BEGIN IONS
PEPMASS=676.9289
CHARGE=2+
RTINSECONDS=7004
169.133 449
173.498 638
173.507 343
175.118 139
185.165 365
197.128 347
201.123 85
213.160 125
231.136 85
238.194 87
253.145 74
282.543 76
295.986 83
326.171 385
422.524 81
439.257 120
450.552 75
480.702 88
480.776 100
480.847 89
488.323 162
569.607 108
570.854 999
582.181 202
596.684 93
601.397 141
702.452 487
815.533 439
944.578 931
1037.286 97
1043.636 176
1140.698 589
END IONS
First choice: IVPVEITISLLR 99%
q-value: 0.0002 | Precursor neutral mass: 1351.843 Da | Stretches of unproven order: I1-V2, S9-L11
Annotation:
ion	m/z
y(1)	175.118
y(4)	488.323
y(5)	601.397
y(6)	702.452
y(7)	815.533
y(8)	944.578
y(9)	1043.636
y(10)	1140.698
y(10)^2	570.854
b(2)	213.160
a(2)	185.165
VP-CO internal	169.133
VP internal	197.128
IS internal	201.123
PVE internal	326.171
PVEI internal	439.257

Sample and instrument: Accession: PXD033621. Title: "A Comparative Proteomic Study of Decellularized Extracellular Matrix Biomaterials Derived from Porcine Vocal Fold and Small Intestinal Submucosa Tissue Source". The origin of the sample is Sus scrofa. Proteolysis: trypsin. Data acquired on Orbitrap Fusion.